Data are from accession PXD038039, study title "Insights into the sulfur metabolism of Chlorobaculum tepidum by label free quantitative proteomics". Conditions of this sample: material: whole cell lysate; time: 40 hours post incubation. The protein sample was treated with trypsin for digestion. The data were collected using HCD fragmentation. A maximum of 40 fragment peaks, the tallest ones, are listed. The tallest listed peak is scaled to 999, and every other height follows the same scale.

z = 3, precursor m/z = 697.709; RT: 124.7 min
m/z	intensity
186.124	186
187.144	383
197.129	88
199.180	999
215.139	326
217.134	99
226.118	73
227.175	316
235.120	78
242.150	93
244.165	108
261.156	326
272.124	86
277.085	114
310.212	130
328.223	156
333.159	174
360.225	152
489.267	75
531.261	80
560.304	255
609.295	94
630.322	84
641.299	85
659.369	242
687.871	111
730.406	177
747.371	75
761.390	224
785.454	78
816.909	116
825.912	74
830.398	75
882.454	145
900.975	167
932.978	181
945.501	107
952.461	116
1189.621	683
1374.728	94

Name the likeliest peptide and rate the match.
  IITLEM(+15.99)GKPFSQAVAEVNK | 0.99

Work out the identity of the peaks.
199.180 [a2]; 1189.621 [y11]; 187.144 [int. IT-CO]; 215.139 [int. IT]; 261.156 [y2]; 227.175 [b2]; 560.304 [y5]; 659.369 [y6]; 761.390 [y14^2+]; 186.124 [int. GK]; 932.978 [y17^2+]; 730.406 [y7]; 333.159 [int. M(+15.99)GK]; 900.975 [y17-CH4SO^2+]; 328.223 [b3]; 360.225 [y3]; 882.454 [y16^2+]; 310.212 [b3-H2O]; 816.909 [y15-H2O^2+]; 277.085 [int. EM(+15.99)]; 687.871 [y13^2+]; 945.501 [y9]; 1374.728 [y13]; 242.150 [int. AVA]; 197.129 [int. IT-H2O]; 630.322 [int. PFSQAV]; 489.267 [y4]; 825.912 [y15^2+]

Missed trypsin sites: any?
No, none.

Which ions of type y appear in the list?
y2, y3, y4, y5, y6, y7, y9, y11, y13, y14, y15, y16 and y17.